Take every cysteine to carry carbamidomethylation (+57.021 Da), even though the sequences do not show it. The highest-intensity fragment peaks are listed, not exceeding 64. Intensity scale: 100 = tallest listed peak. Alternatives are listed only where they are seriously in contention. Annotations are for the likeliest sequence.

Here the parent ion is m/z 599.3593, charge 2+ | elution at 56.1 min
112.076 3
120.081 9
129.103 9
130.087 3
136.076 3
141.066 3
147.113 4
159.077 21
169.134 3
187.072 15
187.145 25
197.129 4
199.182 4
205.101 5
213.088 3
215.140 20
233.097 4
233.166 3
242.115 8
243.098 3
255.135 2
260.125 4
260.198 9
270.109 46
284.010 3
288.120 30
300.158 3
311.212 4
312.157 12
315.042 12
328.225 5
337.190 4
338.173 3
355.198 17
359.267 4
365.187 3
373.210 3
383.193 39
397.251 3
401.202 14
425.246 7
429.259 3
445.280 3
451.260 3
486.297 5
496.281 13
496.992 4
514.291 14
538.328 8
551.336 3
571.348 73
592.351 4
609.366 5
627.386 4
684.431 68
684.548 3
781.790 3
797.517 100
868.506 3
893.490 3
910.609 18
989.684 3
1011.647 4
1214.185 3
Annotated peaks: 147.113 y1 +K, 260.198 y2 +I, 359.267 y3 +V, 571.348 y5 +PD, 684.431 y6 +L, 797.517 y7 +L, 910.609 y8 +L, 1011.647 y9 +T, 187.072 b2 +N(+0.98)A, 288.120 b3 +T, 401.202 b4 +L, 514.291 b5 +L, 129.103 y1-H2O, 130.087 y1-NH3, 270.109 b3-H2O, 383.193 b4-H2O, 496.281 b5-H2O, 609.366 b6-H2O, 159.077 a2, 260.125 a3, 373.210 a4, 486.297 a5, 187.145 internal TL-CO, 197.129 internal TL-H2O, 213.088 internal PD, 215.140 internal TL, 312.157 internal PDV, 328.225 internal TLL
Likeliest peptide: N(+0.98)ATLLLPDVIK (0.99)
Elemental formula: C55H96N12O17 | Matched intensity: 78% | Bonds covered: 8 of 10 | Protein's organism: Homo sapiens | Precursor neutral mass: 1196.704 Da

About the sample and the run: The sample was taken from Homo sapiens. enzyme=trypsin. Precursor fragmentation: HCD.